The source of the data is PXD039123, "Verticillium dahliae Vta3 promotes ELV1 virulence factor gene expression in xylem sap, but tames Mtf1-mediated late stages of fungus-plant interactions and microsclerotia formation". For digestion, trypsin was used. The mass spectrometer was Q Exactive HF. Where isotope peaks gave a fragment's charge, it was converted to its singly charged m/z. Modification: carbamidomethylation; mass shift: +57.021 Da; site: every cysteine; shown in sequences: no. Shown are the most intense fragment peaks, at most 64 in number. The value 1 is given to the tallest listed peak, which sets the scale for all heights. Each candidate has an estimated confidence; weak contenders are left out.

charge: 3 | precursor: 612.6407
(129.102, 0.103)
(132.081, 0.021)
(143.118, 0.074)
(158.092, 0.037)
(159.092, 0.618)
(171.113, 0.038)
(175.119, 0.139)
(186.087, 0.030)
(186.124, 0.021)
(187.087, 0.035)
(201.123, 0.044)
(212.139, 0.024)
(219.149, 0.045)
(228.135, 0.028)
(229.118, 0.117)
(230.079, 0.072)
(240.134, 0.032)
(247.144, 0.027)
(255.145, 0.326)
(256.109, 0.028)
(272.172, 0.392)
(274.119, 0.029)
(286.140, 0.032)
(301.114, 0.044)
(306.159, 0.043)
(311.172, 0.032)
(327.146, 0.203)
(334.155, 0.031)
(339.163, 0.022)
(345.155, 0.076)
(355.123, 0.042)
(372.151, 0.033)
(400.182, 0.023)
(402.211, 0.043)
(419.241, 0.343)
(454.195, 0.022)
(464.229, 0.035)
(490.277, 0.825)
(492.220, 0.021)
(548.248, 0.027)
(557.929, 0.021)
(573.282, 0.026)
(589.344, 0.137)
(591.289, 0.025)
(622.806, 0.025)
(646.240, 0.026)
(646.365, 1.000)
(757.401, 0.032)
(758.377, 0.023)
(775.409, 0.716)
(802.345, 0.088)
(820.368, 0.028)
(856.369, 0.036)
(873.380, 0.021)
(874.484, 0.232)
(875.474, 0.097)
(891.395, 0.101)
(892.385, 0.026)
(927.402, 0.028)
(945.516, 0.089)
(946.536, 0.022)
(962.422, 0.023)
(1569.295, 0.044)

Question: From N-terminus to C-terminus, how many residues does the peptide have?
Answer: Peptide length = 17 residues.

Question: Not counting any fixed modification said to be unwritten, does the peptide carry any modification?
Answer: No.

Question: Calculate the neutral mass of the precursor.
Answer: 1834.900 Da, from (m/z − 1.00728) × 3.

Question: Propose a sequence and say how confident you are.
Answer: ASWFVDNAAVEGVAFPR
Assignment confidence: 99%
Also possible: -

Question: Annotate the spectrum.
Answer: 143.118 AV-28 internal, 158.092 y1-17, 159.092 W immonium, 171.113 AV internal, 175.119 y1, 186.087 NA internal, 201.123 VE-28 internal, 219.149 FV-28 internal, 228.135 GVA internal, 229.118 VE internal, 230.079 DN internal, 247.144 FV internal, 255.145 y2-17, 256.109 SW-18 internal, 272.172 y2, 274.119 SW internal, 286.140 VEG internal, 301.114 DNA internal, 306.159 WF-28 internal, 327.146 b3-18, 334.155 WF internal, 345.155 b3, 372.151 DNAA internal, 400.182 VDNA internal, 402.211 y3-17, 419.241 y3, 464.229 a4, 490.277 y4, 492.220 b4, 548.248 WFVD internal, 573.282 b5-18, 589.344 y5, 591.289 b5, 646.365 y6, 757.401 y7-18, 758.377 y7-17, 775.409 y7, 802.345 b7-18, 820.368 b7, 873.380 b8-18, 874.484 y8, 891.395 b8, 945.516 y9, 962.422 b9

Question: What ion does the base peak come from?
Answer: m/z 646.365 = y6; the last 6 residues (GVAFPR), charge 1+.

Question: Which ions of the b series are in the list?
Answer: b3, b4, b5, b7, b8 and b9.

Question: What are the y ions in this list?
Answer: y1, y2, y3, y4, y5, y6, y7, y8 and y9.